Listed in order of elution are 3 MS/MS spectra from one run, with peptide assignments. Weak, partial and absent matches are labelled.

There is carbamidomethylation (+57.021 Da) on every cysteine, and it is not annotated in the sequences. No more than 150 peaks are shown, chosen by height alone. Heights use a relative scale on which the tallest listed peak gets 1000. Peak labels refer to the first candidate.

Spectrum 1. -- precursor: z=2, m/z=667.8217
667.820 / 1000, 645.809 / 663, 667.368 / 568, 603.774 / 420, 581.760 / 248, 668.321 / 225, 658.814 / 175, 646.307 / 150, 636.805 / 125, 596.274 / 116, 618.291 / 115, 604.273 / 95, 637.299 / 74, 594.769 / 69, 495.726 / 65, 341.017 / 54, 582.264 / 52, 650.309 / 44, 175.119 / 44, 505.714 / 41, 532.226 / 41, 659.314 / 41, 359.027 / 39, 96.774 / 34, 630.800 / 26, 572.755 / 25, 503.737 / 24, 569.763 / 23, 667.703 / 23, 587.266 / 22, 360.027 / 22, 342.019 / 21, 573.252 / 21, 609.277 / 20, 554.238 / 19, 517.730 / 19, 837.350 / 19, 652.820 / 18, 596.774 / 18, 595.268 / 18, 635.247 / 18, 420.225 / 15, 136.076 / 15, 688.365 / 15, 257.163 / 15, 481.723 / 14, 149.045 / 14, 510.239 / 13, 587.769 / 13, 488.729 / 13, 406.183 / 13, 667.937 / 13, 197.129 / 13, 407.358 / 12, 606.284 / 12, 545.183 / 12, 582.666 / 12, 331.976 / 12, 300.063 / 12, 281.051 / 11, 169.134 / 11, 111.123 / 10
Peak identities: no assignments
Best hit: no reliable match

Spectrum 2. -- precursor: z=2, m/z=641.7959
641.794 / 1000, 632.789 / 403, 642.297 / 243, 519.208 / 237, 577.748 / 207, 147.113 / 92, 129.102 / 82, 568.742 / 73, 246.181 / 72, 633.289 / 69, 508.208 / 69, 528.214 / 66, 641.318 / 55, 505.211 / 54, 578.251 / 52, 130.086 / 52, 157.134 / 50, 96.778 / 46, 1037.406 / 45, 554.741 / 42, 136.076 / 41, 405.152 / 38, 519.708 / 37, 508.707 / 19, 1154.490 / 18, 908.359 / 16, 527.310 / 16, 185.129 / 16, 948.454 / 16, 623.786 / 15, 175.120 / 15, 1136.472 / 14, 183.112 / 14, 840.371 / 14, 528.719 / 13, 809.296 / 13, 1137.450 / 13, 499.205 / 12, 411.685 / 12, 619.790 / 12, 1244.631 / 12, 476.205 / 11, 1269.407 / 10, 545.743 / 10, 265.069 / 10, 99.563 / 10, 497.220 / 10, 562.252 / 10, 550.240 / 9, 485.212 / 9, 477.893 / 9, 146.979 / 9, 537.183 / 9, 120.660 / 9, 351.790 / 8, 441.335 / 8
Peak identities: no assignments
Best hit: no peptide assigned

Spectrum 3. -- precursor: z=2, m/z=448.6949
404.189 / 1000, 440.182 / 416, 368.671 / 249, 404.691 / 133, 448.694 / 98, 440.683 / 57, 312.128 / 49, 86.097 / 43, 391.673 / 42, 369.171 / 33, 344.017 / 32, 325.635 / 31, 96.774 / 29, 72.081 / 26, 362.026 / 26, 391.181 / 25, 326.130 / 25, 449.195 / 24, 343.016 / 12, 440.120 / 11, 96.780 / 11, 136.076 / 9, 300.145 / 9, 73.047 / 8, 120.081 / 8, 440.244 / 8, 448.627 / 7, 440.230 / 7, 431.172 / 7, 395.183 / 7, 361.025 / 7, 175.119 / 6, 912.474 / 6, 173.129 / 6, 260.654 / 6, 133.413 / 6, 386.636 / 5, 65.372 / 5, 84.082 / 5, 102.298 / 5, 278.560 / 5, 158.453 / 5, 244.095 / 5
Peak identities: no assignments
Best hit: no peptide assigned

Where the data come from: Species listed for the study: Escherichia coli and Bacillus subtilis subsp. subtilis 6051-HGW. The sample: strain: K12; material: cells; medium: M9 minimal medium with glucose; treatment: glucose-2-13C labeling; dose: 0% 13C2 glucose (natural abundance). Proteins were cut into peptides with trypsin. Fragment spectra were generated by HCD and measured on Q Exactive Plus.